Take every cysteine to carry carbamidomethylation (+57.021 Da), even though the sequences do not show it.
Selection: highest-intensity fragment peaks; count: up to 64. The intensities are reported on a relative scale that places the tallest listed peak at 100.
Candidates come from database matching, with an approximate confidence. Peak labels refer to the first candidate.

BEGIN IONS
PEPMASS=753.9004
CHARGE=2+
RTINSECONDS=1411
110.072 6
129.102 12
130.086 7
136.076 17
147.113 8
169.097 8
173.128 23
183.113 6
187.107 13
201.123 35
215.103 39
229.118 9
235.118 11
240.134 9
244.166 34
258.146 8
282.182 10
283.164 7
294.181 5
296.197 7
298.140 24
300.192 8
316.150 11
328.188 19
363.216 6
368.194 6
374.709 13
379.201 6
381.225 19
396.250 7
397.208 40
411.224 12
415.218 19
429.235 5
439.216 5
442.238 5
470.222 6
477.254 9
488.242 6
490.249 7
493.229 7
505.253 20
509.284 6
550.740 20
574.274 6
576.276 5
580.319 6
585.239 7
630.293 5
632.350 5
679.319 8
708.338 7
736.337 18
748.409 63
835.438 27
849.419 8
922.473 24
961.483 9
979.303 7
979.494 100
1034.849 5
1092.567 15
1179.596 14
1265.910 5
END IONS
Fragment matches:
y1 +K 147.11
y2 +P 244.17
y3 +H 381.23
y4 +Q 509.28
y5 +A 580.32
y7 +PA 748.41
y7(2+) 374.71
y8 +S 835.44
y9 +S 922.47
y10 +G 979.49
y10(2+) 490.25
y11 +L 1092.57
y12 +S 1179.60
b2 +VD 215.10
b3 +L 328.19
b4 +S 415.22
y1-18 129.10
y1-17 130.09
y3-18 363.22
y10-18 961.48
b4-18 397.21
a2 187.11
a3 300.19
int. PA 169.10
int. LS-28 173.13
int. LS-18 183.11
int. LS 201.12
int. DL 229.12
int. HP 235.12
int. PAA 240.13
int. SLG 258.15
int. DLS-18 298.14
int. DLS 316.15
int. PAAQ 368.19
int. DLSL 429.24
int. PAAQH 505.25
immonium H 110.07
Assignment: VDLSLGSSPAAQHPK (0.99)
Molecular formula: C65H107N19O22
Calculated mass: 1505.7838 Da
Error: +1.6 ppm
Bonds covered: 12 of 14
Protein: Complement C3 isoform X1 (LOC106564830, A0A1S3L7F1)
Protein positions: 471-485
Species: Salmo salar
Measured neutral mass: 1505.786 Da
Order not shown by the fragments: V1-D2, P9-A10

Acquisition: This sample is of Salmo salar origin. Naive Atlantic salmon were challenged with the amoeba Paramoeba perurans, the cause of amoebic gill disease, and gill and serum were sampled from unchallenged controls and at 2, 3, 4, 7, 9, 11 and 14 days post-inoculation (four fish per timepoint). Label-free proteomics compared each timepoint with naive controls to characterise the early host immune response. This deposit holds serum runs only. Serum diluted in Tris/SDS buffer, reduced with DTT, FASP clean-up, iodoacetamide alkylation, trypsin digestion, C18 StageTip desalting; 60 min C18 nanoLC gradient, Q Exactive data-dependent top-12 HCD, label-free. Sample details: material: blood serum. Proteins were cut into peptides with trypsin. Instrument: Q Exactive; fragmentation: HCD.